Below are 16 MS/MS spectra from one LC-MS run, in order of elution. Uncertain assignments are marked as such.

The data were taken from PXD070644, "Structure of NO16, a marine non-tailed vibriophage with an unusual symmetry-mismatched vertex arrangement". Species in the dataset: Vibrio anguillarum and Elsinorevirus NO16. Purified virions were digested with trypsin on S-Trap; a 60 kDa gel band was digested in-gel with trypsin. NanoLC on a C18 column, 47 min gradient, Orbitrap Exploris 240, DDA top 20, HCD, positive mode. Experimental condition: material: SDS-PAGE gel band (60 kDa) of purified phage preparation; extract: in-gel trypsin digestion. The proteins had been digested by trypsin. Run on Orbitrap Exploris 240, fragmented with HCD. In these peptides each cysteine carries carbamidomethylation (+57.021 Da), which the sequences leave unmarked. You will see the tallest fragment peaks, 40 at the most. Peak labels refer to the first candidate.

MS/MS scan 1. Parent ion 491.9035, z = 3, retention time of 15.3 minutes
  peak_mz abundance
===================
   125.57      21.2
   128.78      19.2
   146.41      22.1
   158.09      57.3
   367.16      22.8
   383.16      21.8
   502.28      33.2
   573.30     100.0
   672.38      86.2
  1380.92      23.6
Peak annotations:
mz,ion
502.28,y4
573.30,y5 +A
672.38,y6 +V
158.09,a2
Putative peptide: NAGEEDSVVANNVR [0.60]

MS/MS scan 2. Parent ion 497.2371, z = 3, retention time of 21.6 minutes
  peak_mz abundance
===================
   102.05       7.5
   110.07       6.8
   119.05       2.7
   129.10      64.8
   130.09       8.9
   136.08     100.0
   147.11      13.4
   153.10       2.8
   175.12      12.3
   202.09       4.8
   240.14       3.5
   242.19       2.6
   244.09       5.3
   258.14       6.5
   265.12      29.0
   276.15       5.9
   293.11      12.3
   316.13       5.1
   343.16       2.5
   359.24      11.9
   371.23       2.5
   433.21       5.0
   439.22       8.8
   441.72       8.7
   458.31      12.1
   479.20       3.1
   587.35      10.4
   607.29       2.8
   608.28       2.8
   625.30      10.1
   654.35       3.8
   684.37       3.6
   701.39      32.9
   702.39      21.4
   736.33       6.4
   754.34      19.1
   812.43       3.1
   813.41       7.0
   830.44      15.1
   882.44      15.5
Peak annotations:
mz,ion
147.11,y1 +K
654.35,y5
129.10,y1-H2O
130.09,y1-NH3
242.19,y2-H2O
371.23,y3-NH3
102.05,imm(E)
110.07,imm(H)
136.08,imm(Y)
Putative peptide: LPM[Oxidation]ADEYHEQLK [0.60]
Probably mixed in: YENEVALR, 2+, precursor 497.25. Ions: y1 175.12, b2 293.11, y3 359.24, y4 458.31, y5 587.35, y6 701.39, y7 830.44

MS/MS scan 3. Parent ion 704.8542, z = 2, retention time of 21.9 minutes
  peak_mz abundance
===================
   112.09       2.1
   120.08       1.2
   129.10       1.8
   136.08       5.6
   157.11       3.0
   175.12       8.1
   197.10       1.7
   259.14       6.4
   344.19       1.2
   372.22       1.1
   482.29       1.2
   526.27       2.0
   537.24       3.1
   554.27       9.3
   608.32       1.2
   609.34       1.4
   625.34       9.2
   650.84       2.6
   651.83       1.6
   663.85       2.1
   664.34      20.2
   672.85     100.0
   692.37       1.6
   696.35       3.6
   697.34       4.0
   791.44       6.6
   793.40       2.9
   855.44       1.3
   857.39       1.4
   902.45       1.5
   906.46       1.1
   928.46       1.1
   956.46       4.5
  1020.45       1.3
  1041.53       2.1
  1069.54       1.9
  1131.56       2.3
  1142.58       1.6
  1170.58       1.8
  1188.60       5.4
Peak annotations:
mz,ion
175.12,y1 +R
609.34,y5
855.44,y7 +VM[Oxidation]
554.27,b5
857.39,b8 +VM[Oxidation]G
1020.45,b9 +Y
157.11,y1-H2O
259.14,y2-NH3
372.22,y3-NH3
692.37,y6-CH4SO
791.44,y7-CH4SO
1188.60,y11-CH4SO
197.10,b2-NH3
537.24,b5-NH3
793.40,b8-CH4SO
956.46,b9-CH4SO
1069.54,b10-CH4SO
526.27,a5
672.85,parent-CH4SO 2+
696.35,parent-NH3 2+
136.08,imm(Y)
Putative peptide: RGPQDVM[Oxidation]GYITR [0.90]
Share of listed intensity explained: 74%

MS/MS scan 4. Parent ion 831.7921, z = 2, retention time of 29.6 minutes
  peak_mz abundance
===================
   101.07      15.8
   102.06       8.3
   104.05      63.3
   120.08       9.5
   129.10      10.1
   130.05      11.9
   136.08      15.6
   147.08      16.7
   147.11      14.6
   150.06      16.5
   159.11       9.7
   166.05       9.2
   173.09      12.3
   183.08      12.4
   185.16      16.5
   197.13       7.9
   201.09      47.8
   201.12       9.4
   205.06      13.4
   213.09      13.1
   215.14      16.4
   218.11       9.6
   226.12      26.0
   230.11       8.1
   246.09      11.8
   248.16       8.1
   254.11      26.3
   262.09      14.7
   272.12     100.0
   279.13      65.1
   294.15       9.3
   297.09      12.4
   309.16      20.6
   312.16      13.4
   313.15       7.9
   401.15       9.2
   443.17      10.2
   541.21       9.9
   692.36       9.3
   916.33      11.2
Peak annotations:
mz,ion
150.06,y1 +M
297.09,y2 +M[Oxidation]
201.09,b2 +EA
272.12,b3 +A
183.08,b2-H2O
254.11,b3-H2O
401.15,b4-H2O
102.06,a1
173.09,a2
205.06,internal GM[Oxidation]
213.09,internal PD
246.09,internal MGG
262.09,internal GGM[Oxidation]
104.05,imm(M)
Putative peptide: EAAM[Oxidation]PDMGGMGGMGGM[Oxidation]M [0.20]; alternatively EAAMPDMGGMGGM[Oxidation]GGM[Oxidation]M [0.15]; alternatively EAAMPDM[Oxidation]GGMGGMGGM[Oxidation]M [0.15]; alternatively EAAMPDMGGM[Oxidation]GGMGGM[Oxidation]M [0.10]
The site of the modification is ambiguous.

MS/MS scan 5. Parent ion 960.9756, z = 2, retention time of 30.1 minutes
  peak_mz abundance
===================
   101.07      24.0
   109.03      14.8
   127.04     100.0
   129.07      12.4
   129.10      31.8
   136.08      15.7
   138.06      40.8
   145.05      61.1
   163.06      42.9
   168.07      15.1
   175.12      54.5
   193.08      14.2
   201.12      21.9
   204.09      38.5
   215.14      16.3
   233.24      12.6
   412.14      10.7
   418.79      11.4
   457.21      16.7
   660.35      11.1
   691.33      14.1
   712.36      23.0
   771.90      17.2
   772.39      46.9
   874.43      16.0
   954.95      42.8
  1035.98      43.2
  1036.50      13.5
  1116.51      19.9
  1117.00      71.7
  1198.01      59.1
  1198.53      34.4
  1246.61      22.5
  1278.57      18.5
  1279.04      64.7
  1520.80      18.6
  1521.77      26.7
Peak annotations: no ion series assigned
Putative peptide: unidentified

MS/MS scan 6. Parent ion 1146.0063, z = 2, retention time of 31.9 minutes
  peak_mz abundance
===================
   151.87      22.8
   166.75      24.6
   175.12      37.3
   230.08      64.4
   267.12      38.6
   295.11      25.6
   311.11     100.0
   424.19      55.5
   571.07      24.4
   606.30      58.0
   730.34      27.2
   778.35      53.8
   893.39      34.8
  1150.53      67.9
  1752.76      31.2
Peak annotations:
mz,ion
175.12,y1 +R
606.30,y6
778.35,y8 +GD
893.39,y9 +D
1150.53,y12 +GSI
311.11,b2 +YM[Oxidation]
424.19,b3 +L
Putative peptide: YM[Oxidation]LVDGQGNFGSIDGDSAAAMR [0.90]
Share of listed intensity explained: 61%

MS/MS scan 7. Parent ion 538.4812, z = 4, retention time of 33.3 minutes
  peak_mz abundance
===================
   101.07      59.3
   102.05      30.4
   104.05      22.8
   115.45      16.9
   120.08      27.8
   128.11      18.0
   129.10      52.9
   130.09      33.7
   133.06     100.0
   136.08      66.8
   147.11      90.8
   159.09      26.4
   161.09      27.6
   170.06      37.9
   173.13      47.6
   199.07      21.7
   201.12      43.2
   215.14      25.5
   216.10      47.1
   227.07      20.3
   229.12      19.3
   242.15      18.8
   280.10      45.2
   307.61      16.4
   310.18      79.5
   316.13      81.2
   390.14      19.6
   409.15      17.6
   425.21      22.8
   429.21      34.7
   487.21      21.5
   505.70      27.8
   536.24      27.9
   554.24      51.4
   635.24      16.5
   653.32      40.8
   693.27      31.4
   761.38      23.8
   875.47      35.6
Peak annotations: no ion series assigned
Putative peptide: no confident match

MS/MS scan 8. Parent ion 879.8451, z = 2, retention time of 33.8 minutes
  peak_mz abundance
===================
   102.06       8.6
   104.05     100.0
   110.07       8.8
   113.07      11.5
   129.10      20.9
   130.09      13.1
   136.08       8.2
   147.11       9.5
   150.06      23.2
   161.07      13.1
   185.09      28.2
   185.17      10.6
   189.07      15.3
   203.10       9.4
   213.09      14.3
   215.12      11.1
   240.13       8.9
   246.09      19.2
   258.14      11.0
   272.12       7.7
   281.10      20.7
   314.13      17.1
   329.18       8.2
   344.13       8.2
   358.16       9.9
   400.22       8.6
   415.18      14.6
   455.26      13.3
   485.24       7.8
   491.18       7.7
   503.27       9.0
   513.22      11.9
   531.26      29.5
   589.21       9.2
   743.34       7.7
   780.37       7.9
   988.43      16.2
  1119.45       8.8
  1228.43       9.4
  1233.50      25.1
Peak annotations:
mz,ion
150.06,y1 +M
281.10,y2 +M
1228.43,y13
258.14,b2 +KE
329.18,b3 +A
400.22,b4 +A
531.26,b5 +M
743.34,b7 +PD
988.43,b10 +MGG
1119.45,b11 +M
1233.50,b13 +GG
240.13,b2-H2O
503.27,a5
161.07,internal MG-CO
185.09,internal PD-CO
189.07,internal MG
213.09,internal PD
246.09,internal MGG
272.12,internal EAA
344.13,internal MPD
589.21,internal PDMGGM
102.06,imm(E)
104.05,imm(M)
Putative peptide: KEAAMPDMGGMGGMGGMM [0.99]
Share of listed intensity explained: 68%

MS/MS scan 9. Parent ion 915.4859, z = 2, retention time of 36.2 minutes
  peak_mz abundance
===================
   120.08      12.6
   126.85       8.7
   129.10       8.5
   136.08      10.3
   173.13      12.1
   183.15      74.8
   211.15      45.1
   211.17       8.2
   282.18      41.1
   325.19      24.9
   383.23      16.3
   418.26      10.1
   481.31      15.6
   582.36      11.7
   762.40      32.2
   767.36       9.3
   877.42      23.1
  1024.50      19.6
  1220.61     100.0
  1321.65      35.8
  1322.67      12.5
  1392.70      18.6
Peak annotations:
mz,ion
418.26,y4
762.40,y8
877.42,y9 +D
1024.50,y10 +F
1220.61,y12 +PV
1321.65,y13 +T
1392.70,y14 +A
325.19,b4
129.10,y1-H2O
183.15,internal LP-CO
211.15,internal LP
282.18,internal PIA
383.23,internal PIAT
120.08,imm(F)
Putative peptide: GGLPIATPVFDGASEASIK [0.90]
Share of listed intensity explained: 84%

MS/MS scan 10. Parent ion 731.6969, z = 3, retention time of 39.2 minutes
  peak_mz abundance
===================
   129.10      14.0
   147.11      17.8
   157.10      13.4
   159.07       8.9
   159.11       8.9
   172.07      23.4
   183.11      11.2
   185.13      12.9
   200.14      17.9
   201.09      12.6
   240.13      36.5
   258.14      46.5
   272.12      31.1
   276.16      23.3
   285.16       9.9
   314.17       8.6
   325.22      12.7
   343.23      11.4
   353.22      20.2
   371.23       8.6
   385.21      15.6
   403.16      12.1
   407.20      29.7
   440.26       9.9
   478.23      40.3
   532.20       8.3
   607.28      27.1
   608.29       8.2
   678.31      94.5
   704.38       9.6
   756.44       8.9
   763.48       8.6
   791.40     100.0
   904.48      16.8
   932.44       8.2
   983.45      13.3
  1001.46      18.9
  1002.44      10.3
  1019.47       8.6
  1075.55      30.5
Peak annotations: no ion series assigned
Putative peptide: no reliable match

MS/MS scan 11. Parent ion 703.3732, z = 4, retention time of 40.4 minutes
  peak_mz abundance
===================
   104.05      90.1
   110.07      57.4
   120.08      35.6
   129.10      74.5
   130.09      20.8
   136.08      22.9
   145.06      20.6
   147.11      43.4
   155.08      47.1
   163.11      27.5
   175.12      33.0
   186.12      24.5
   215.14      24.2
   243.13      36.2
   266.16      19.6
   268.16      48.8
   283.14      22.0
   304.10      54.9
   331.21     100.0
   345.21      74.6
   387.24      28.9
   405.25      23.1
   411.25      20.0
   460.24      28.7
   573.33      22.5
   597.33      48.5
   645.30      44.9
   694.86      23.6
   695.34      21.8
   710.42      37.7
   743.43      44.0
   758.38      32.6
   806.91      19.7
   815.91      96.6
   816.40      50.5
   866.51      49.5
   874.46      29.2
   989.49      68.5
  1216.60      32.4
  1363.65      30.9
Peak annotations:
mz,ion
147.11,y1 +K
645.30,y5
758.38,y6 +I
1216.60,y10
1363.65,y11 +F
815.91,y14 2+ +PGL
597.33,b6
710.42,b7 +L
405.25,b8 2+ +V
866.51,b9 +G
129.10,y1-H2O
130.09,y1-NH3
266.16,y2-H2O
806.91,y14-H2O 2+
283.14,b3-NH3
145.06,internal SG
155.08,internal PG
186.12,internal GK
215.14,internal IT
243.13,internal EI
268.16,internal PGL
104.05,imm(M)
110.07,imm(H)
120.08,imm(F)
Putative peptide: NGKPTVLVGVSGAPGLFSEEIITEMHK [0.90]
Share of listed intensity explained: 60%

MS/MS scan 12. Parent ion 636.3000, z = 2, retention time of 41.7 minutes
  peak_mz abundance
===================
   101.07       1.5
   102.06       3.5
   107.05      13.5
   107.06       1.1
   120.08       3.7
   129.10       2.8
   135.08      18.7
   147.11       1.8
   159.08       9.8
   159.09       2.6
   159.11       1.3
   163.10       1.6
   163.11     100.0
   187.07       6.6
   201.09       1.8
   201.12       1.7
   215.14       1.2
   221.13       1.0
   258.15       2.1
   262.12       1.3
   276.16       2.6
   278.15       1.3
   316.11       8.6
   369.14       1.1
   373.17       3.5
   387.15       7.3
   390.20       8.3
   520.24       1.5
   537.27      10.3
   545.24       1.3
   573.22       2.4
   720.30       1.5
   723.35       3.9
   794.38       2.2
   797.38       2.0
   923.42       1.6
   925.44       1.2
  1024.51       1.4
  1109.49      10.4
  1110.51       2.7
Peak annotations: no ion series assigned
Putative peptide: unidentified

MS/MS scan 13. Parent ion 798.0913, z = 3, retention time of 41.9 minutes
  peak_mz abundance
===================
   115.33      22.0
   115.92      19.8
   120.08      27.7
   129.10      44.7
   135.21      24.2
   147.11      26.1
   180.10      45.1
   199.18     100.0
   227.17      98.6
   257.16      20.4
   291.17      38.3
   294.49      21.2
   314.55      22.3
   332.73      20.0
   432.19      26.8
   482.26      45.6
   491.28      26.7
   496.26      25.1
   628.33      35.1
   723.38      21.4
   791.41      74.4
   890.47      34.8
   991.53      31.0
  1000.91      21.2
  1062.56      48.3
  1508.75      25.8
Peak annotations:
mz,ion
147.11,y1 +K
291.17,y3 +GS
491.28,y5 +SL
628.33,y6 +H
791.41,y7 +Y
890.47,y8 +V
991.53,y9 +T
496.26,y9 2+
1062.56,y10 +A
1508.75,y14
227.17,b2 +LL
129.10,y1-H2O
199.18,a2
Putative peptide: LLIM[Oxidation]GGGIIGLEM[Oxidation]ATVYHSLGSK [0.90]
Share of listed intensity explained: 64%

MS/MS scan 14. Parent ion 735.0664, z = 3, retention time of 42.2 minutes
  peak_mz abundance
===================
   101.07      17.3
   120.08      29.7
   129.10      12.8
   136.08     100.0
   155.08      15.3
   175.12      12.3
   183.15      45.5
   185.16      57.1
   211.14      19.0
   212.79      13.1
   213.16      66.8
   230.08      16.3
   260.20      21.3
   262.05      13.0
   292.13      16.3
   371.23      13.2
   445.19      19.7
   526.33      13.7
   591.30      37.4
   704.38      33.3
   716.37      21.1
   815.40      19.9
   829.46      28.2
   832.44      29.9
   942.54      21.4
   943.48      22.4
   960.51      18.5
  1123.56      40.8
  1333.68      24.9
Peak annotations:
mz,ion
260.20,y2 +LK
591.30,y5 +SDE
704.38,y6 +L
832.44,y7 +Q
960.51,y8 +Q
1123.56,y9 +Y
1333.68,y11 +PI
213.16,b2 +IV
526.33,b5 +LAE
129.10,y1-H2O
371.23,y3-H2O
815.40,y7-NH3
943.48,y8-NH3
185.16,a2
183.15,internal PI-CO
211.14,internal PI
292.13,internal YQ
445.19,internal LSDE
101.07,imm(Q)
136.08,imm(Y)
Putative peptide: IVLAESVSAPIYQQLSDELK [0.90]
Share of listed intensity explained: 79%

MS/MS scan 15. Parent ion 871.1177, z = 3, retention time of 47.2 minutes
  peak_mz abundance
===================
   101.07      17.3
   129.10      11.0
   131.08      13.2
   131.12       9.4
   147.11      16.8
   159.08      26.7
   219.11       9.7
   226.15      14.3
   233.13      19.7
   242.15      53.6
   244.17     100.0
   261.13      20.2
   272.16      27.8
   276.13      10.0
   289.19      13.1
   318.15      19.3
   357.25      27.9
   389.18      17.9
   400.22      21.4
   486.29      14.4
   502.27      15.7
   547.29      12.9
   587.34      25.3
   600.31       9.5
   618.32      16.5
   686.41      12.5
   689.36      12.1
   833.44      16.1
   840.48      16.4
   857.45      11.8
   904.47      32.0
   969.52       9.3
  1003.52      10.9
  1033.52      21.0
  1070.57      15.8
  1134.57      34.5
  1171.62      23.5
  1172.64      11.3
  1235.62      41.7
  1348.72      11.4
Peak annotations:
mz,ion
147.11,y1 +K
244.17,y2 +P
357.25,y3 +L
486.29,y4 +E
587.34,y5 +T
686.41,y6 +V
833.44,y7 +M[Oxidation]
904.47,y8 +A
1033.52,y9 +E
1134.57,y10 +T
1235.62,y11 +T
159.08,b2 +SA
272.16,b3 +L
400.22,b4 +Q
547.29,b5 +F
618.32,b6 +A
689.36,b7 +A
1003.52,b11
129.10,y1-H2O
226.15,y2-H2O
840.48,y8-CH4SO
969.52,y9-CH4SO
1070.57,y10-CH4SO
1171.62,y11-CH4SO
600.31,b6-H2O
857.45,b9-H2O
131.08,a2
219.11,internal FA
233.13,internal LM[Oxidation]-CO
242.15,internal LQ
261.13,internal LM[Oxidation]
276.13,internal QF
318.15,internal GLM[Oxidation]
101.07,imm(Q)
Putative peptide: SALQFAASVAGLM[Oxidation]ITTEAM[Oxidation]VTELPK [0.99]
Share of listed intensity explained: 90%

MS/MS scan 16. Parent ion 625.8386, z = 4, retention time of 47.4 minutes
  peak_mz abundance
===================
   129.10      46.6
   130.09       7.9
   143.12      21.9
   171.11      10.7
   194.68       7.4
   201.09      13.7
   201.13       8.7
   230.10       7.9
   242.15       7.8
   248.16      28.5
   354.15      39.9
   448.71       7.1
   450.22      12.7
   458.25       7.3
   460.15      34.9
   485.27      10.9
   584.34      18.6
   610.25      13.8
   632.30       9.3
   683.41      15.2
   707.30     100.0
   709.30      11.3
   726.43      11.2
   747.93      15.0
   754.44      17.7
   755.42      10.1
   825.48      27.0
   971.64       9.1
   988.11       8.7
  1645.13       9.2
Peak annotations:
mz,ion
248.16,y2 +TK
450.22,y4 +SD
610.25,y5 +C
707.30,y6 +P
354.15,y6 2+
171.11,b2 +GI
485.27,b5 +DKA
584.34,b6 +V
683.41,b7 +V
754.44,b8 +A
825.48,b9 +A
747.93,b15 2+
129.10,y1-H2O
130.09,y1-NH3
143.12,a2
201.09,internal EA
242.15,internal VAA
460.15,internal PCSD
Putative peptide: GIDKAVVAAVEALKELSVPCSDTK [0.90]
Share of listed intensity explained: 80%